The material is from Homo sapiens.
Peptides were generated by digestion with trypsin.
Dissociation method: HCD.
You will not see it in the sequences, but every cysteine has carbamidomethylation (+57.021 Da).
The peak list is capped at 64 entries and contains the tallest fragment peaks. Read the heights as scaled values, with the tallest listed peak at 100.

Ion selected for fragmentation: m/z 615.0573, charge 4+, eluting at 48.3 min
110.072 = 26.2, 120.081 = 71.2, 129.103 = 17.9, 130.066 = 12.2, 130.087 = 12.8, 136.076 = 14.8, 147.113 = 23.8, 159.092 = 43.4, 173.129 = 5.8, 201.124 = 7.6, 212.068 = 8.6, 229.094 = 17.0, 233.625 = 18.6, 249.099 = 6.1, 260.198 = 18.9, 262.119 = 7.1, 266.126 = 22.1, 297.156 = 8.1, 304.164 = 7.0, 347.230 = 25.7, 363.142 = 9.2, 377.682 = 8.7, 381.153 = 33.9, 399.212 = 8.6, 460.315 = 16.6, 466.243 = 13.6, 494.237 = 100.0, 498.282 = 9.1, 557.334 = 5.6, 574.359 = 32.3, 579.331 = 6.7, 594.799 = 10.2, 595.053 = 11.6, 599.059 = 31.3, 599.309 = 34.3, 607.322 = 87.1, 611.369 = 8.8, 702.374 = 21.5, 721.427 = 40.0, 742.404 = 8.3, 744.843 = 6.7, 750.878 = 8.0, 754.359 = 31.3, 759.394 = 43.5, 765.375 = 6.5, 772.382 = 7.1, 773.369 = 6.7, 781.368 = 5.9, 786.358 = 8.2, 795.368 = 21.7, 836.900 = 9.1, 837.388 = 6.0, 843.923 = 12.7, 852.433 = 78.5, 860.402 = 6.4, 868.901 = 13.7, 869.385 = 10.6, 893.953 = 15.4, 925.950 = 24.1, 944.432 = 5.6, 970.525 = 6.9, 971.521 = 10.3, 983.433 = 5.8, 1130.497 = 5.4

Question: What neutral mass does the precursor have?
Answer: Computed: 2456.200 Da. Method: (m/z − 1.00728) × 4.

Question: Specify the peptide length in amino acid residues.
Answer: 19 amino acid residues.

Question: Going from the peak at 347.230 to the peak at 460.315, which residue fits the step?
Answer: They sit 113.085 apart, and that matches leucine or isoleucine (L/I) (residue mass 113.084).

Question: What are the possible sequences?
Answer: HQDILM[Oxidation]WNYRDTFFNLSLK (confidence 0.99)

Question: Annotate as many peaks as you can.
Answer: 147.113 -> y1 +K, 260.198 -> y2 +L, 347.230 -> y3 +S, 460.315 -> y4 +L, 574.359 -> y5 +N, 721.427 -> y6 +F, 702.374 -> y11++, 759.394 -> y12++ +N, 852.433 -> y13++ +W, 925.950 -> y14++ +M[Oxidation], 266.126 -> b2 +HQ, 381.153 -> b3 +D, 494.237 -> b4 +I, 607.322 -> b5 +L, 304.164 -> b5++, 754.359 -> b6 +M[Oxidation], 377.682 -> b6++, 744.843 -> b11++, 795.368 -> b12++ +T, 868.901 -> b13++ +F, 129.103 -> y1-H2O, 130.087 -> y1-NH3, 557.334 -> y5-NH3, 750.878 -> y12-NH3++, 843.923 -> y13-NH3++, 893.953 -> y14-CH4SO++, 249.099 -> b2-NH3, 363.142 -> b3-H2O, 786.358 -> b12-H2O++, 466.243 -> a4, 579.331 -> a5, 599.059 -> precursor-CH4SO++++, 173.129 -> internal LS-CO, 201.124 -> internal LS, 262.119 -> internal FN, 110.072 -> immonium H, 120.081 -> immonium F, 136.076 -> immonium Y, 159.092 -> immonium W, 599.309 -> precursor-CH4SO++++ M+1

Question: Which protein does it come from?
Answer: N-acetyllactosaminide beta-1,3-N-acetylglucosaminyltransferase 2 (B3GNT2, Q9NY97), residues 205 to 223.

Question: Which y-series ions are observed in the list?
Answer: y1, y2, y3, y4, y5, y6, y11, y12, y13 and y14.